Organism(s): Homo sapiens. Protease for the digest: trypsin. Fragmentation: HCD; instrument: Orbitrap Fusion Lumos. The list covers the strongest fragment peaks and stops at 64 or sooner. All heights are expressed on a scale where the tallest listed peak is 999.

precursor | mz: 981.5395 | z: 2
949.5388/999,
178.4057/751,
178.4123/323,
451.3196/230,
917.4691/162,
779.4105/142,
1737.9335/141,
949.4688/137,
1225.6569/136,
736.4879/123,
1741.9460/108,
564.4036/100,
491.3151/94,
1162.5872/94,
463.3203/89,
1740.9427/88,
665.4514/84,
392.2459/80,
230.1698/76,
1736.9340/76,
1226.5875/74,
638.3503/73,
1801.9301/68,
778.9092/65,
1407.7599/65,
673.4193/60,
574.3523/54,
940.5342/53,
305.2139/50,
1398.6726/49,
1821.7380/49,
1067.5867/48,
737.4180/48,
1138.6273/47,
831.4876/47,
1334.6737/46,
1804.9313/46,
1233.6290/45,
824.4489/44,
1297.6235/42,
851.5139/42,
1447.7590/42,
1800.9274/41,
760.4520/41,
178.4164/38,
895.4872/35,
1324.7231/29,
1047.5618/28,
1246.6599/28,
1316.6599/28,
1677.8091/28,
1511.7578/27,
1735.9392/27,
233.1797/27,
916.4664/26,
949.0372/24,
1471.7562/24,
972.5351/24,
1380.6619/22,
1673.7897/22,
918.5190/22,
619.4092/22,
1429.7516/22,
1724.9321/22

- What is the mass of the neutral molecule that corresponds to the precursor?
  In daltons, 1961.064, from (m/z − 1.00728) × 2.

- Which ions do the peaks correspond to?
  intact tag (305.2139); b1 (392.2459); y1 (451.3196); a2 (463.3203); b2 (491.3151); y2 (564.4036); b3-CH4SO (574.3523); b3 (638.3503); y3 (665.4514); b4-CH4SO (673.4193); y4 (736.4879); b4 (737.4180); b5-CH4SO (760.4520); b5 (824.4489); b6-CH4SO (831.4876); y5 (851.5139); b6 (895.4872); b7-CH4SO (918.5190); precursor-CH4SO++ (949.5388); precursor-H2O++ (972.5351); b8-CH4SO (1047.5618); y7 (1067.5867); y8 (1138.6273); b9-CH4SO (1162.5872); y9 (1225.6569); b9 (1226.5875); b10-CH4SO (1233.6290); b10 (1297.6235); y10 (1324.7231); b11-CH4SO (1334.6737); b11-H2O (1380.6619); b11 (1398.6726); y11-CH4SO (1407.7599); b12-CH4SO (1447.7590); y11 (1471.7562); b12 (1511.7578)

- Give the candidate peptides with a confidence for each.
  [TMTpro]-SVM[Oxidation]VSASEDATIK[TMTpro] [99%]

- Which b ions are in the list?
  b1, b2, b3, b4, b5, b6, b9, b10, b11 and b12.

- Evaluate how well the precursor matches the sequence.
  Error in ppm: +0.4 (calculated m/z 981.5391).